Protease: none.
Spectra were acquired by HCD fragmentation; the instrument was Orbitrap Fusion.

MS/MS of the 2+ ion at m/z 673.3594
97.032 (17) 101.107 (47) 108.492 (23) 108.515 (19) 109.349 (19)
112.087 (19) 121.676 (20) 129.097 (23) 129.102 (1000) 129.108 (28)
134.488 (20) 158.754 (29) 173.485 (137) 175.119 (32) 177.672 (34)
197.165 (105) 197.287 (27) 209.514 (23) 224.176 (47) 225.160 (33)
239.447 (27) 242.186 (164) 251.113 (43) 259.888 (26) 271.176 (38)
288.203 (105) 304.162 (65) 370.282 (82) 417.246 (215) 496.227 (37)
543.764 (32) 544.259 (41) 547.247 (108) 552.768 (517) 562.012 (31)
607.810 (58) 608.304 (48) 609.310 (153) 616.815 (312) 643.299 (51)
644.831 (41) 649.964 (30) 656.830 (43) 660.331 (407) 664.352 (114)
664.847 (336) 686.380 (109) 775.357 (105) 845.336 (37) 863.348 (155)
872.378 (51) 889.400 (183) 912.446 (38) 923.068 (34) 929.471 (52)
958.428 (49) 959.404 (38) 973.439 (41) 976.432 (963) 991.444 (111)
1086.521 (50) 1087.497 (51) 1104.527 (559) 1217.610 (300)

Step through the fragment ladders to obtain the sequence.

A precursor at m/z 673.3594 with charge 2+ means a neutral mass of 1344.704 Da.

From the C-terminus, the y series, with water plus one proton (19.018) as its origin:
y2 288.203: +269.185 = perhaps L/I + R (order unknown)
y3 417.246: +129.043 = E
y5 660.331: +243.085 = perhaps D + Q, or E + N, or G + W (order unknown)
y6 775.357: +115.026 = D
y7 889.400: +114.043 = N
y8 976.432: +87.032 = S
y9 1104.527: +128.095 = K
y10 1217.610: +113.083 = L/I
Mass difference, last y ion to MH+: 128.10 = K

The b ladder begins at 1.007 (a proton) and is read from the N-terminus:
b2 242.186: +241.179 = perhaps K + L/I (order unknown)
b3 370.282: +128.096 = K
b? 686.380: +316.098 = an unread stretch
b? 929.471: +243.091 = perhaps D + Q, or E + N, or G + W (order unknown)
Gap from the last b ion to MH+ - H2O: 398.23 = an unread stretch

Reading, N- to C-terminus: KLKSND[243.091]E[269.185] (unresolved stretches are given as masses). Each L may be isoleucine.

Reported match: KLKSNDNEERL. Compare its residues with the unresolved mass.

NE accounts for the 243.091 gap (calc. 243.086).
RL accounts for the 269.185 gap (calc. 269.185).
Whole peptide: calculated 1344.700 Da, measured 1344.704.

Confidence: high
Fragment ions: 101.107 = a1 | 112.087 = imm(R-NH3) | 224.176 = b2-H2O | 225.160 = b2-NH3 | 242.186 = b2 | 271.176 = y2-NH3 | 288.203 = y2 | 370.282 = b3 | 417.246 = y3 | 543.764 = y9-H2O²⁺ | 544.259 = y9-NH3²⁺ | 552.768 = y9²⁺ | 607.810 = b10²⁺ | 609.310 = y10²⁺ | 643.299 = y5-NH3 | 660.331 = y5 | 664.352 = p-H2O²⁺ | 664.847 = p-NH3²⁺ | 686.380 = b6 | 775.357 = y6 | 872.378 = y7-NH3 | 889.400 = y7 | 912.446 = b8-NH3 | 929.471 = b8 | 958.428 = y8-H2O | 959.404 = y8-NH3 | 976.432 = y8 | 1086.521 = y9-H2O | 1087.497 = y9-NH3 | 1104.527 = y9 | 1217.610 = y10